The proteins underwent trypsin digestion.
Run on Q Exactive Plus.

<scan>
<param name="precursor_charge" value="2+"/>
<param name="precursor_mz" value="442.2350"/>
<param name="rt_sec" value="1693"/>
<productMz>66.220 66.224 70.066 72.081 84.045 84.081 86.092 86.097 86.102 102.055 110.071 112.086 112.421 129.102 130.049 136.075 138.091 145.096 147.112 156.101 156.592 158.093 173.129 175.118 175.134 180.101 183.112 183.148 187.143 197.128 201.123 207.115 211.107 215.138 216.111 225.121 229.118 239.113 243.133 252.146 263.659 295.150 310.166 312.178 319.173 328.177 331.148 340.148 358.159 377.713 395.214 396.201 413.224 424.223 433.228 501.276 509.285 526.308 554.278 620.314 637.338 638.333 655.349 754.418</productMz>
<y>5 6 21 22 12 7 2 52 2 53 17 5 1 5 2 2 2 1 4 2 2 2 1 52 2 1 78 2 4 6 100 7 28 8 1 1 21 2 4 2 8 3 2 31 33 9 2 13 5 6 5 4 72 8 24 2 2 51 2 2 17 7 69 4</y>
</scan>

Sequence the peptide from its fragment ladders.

The precursor, m/z 442.2350 with charge state 2+, has neutral mass 882.455 Da.

Series: y; read from: C-terminus; start: water plus a proton (19.018):
y1 175.118: +156.100 = R
y2 312.178: +137.060 = H
y3 413.224: +101.046 = T
y4 526.308: +113.084 = L/I
y5 655.349: +129.041 = E
y6 754.418: +99.069 = V
Gap between the last y ion and the whole peptide (MH+): 129.04 = E

b series, read from the N-terminus, beginning at a proton (1.007):
b2 229.118: +228.111 = a gap that fits D + L/I, or E + V, or M + P (order open)
b3 358.159: +129.041 = E

EVELTHR matches; calculated mass 882.456 Da. Caveat: nothing in these steps tells L from I.

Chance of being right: 99%
Assignments:
mz,ion
72.081,immonium V
84.045,immonium E-H2O
86.097,immonium L/I
102.055,a1
110.071,immonium H
112.086,immonium R-NH3
158.093,y1-NH3
175.118,y1
187.143,int. LT-CO
197.128,int. LT-H2O
201.123,a2
211.107,b2-H2O
215.138,int. LT
225.121,int. EL-H2O
229.118,b2
239.113,int. TH
243.133,int. EL
263.659,y4++
295.150,y2-NH3
312.178,y2
319.173,y5-H2O++
328.177,y5++
340.148,b3-H2O
358.159,b3
377.713,y6++
395.214,y3-H2O
396.201,y3-NH3
413.224,y3
433.228,precursor-H2O++
509.285,y4-NH3
526.308,y4
554.278,b5-H2O
637.338,y5-H2O
655.349,y5
754.418,y6